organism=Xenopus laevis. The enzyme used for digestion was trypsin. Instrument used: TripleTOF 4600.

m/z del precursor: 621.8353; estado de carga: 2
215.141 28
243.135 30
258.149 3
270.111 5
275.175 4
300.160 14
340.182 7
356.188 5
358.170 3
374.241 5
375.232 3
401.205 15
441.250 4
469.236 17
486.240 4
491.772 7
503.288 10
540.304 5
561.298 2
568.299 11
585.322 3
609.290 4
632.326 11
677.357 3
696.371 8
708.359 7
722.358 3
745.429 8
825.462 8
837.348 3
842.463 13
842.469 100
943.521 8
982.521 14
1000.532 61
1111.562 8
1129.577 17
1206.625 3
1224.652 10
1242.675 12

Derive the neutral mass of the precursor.
Subtract 1.00728 from the m/z and multiply the result by 2: 1241.656 Da.

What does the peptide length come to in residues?
The peptide has 11 residues.

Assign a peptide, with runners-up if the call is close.
IEGTPLEEVQK (0.99)

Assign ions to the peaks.
1000.53: y9+ | 243.14: b2+ | 215.14: a2+ | 1129.58: y10+ | 401.21: b4+ | 982.52: y9-H2O+ | 300.16: b3+ | 842.46: y7+ | 632.33: y5+ | 568.30: internal-PLEEV | 503.29: y4+ | 1111.56: y10-H2O+ | 943.52: y8+ | 491.77: y9-H2O++ | 374.24: y3+ | 275.18: y2+ | 258.15: y2-NH3+

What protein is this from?
NADH dehydrogenase [ubiquinone] 1 beta subcomplex subunit 3 (ndufb3.S, A0A1L8EPN2), residues 23 to 33; the same sequence is also encoded elsewhere (other genes: 1).

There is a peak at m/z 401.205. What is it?
Peak at m/z 401.205, assigned b4+: the first 4 residues (IEGT), charge 1+.